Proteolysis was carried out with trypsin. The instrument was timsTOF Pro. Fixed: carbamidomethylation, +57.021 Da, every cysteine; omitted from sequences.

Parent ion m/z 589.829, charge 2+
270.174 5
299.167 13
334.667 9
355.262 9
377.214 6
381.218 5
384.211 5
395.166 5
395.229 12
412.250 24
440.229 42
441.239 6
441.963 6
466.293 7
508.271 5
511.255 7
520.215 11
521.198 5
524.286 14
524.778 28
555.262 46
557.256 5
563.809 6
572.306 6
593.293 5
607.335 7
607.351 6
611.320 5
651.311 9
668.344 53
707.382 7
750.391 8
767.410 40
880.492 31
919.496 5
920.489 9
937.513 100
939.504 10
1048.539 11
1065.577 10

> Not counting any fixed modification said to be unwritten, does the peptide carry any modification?
The answer is no.

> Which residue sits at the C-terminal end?
R, arginine.

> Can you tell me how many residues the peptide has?
Length: 11 residues.

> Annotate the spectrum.
y4 at 440.229 | y5 +D at 555.262 | y6 +L at 668.344 | y7 +V at 767.410 | y7++ at 384.211 | y8 +L at 880.492 | y9 +G at 937.513 | y10 +Q at 1065.577 | b3 +IQG at 299.167 | b4 +L at 412.250 | y6-NH3 at 651.311 | y7-NH3 at 750.391 | y9-H2O at 919.496 | y9-NH3 at 920.489 | y10-NH3 at 1048.539 | y10-H2O++ at 524.286 | y10-NH3++ at 524.778 | b4-NH3 at 395.229

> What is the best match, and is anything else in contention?
- IQGLVLDHGAR (confidence 0.99)

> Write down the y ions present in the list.
y4, y5, y6, y7, y8, y9 and y10.

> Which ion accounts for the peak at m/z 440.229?
m/z 440.229 corresponds to y4, i.e. the last 4 residues (HGAR), charge 1+.